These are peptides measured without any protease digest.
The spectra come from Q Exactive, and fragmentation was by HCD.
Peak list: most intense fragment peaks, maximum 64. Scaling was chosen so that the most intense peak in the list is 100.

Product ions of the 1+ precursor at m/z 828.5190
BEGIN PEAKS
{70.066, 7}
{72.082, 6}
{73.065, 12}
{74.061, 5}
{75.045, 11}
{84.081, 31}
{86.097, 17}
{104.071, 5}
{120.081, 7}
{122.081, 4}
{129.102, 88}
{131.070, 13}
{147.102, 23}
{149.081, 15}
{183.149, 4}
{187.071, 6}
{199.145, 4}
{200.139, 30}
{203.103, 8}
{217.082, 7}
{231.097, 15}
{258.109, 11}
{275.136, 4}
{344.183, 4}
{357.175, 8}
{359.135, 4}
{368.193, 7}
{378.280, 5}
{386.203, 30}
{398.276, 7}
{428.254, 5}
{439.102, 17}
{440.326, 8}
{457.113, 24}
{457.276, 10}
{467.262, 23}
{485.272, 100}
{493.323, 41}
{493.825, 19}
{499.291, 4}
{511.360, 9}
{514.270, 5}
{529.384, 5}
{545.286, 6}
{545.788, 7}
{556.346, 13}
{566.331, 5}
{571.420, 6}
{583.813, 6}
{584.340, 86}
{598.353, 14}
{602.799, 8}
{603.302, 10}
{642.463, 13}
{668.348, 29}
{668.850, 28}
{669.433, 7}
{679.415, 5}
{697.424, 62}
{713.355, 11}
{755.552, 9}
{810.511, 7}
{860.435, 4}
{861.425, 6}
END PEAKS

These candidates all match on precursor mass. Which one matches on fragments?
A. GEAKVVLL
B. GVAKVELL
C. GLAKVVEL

(A)
Matched b and y ions stand at 7 for A, 2 for B and 1 for C.

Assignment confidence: secure, 99%
Identified fragments:
571.420	y5
187.071	b2
258.109	b3
386.203	b4
485.272	b5
584.340	b6
697.424	b7
368.193	b4-18
467.262	b5-18
566.331	b6-18
679.415	b7-18
457.276	a5
556.346	a6
669.433	a7
810.511	p-18
398.276	internal AKVV
428.254	internal EAKV
440.326	internal KVVL
72.082	imm. V
84.081	imm. K-17
86.097	imm. L/I